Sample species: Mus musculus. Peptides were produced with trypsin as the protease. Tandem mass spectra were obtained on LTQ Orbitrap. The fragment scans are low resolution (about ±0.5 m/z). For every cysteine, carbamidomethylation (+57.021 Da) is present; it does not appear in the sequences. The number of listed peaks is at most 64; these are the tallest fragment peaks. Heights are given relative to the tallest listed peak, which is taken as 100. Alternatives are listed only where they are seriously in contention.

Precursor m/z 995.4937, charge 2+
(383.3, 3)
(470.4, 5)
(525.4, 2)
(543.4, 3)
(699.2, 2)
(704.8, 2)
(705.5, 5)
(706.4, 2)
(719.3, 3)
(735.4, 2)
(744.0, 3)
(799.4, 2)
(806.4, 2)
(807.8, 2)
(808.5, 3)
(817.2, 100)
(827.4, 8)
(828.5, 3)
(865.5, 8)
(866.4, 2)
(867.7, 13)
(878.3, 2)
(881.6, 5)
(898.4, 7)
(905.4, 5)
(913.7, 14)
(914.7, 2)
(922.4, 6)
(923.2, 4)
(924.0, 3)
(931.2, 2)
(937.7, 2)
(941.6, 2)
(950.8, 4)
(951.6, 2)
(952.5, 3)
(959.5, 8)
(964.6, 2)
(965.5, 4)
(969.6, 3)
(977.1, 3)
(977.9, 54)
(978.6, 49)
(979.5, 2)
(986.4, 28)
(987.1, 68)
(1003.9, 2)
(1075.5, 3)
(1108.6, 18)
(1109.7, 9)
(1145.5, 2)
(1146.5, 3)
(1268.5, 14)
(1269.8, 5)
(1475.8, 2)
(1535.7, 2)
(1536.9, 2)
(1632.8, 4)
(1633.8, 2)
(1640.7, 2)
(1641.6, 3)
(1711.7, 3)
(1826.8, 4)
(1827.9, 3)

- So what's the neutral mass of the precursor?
  The value is 1988.973 Da, the product of (m/z − 1.00728) and 2.

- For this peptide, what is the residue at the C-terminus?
  Lysine, i.e. K.

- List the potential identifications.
  QQTPPGLCPLAGNSVHADK (confident, 99%)

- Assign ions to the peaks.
  470.4 y4, 827.4 y8, 898.4 y9, 1108.6 y11, 1268.5 y12, 1535.7 y15, 1632.8 y16, 817.2 y16^2, 867.7 y17^2, 979.5 b9, 705.5 b7-NH3, 865.5 b8-NH3, 1075.5 b10-NH3, 1145.5 b11-H2O, 1146.5 b11-NH3, 1640.7 b16-NH3, 1826.8 b18-NH3, 913.7 b18-H2O^2, 986.4 precursor-H2O^2, 706.4 b7-NH3 iso1, 828.5 y8 iso1, 866.4 b8-NH3 iso1, 1109.7 y11 iso1, 1536.9 y15 iso1, 1633.8 y16 iso1, 1641.6 b16-NH3 iso1, 1827.9 b18-NH3 iso1

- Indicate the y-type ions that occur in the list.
  y4, y8, y9, y11, y12, y15, y16 and y17.

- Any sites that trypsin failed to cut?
  Missed cleavages: none.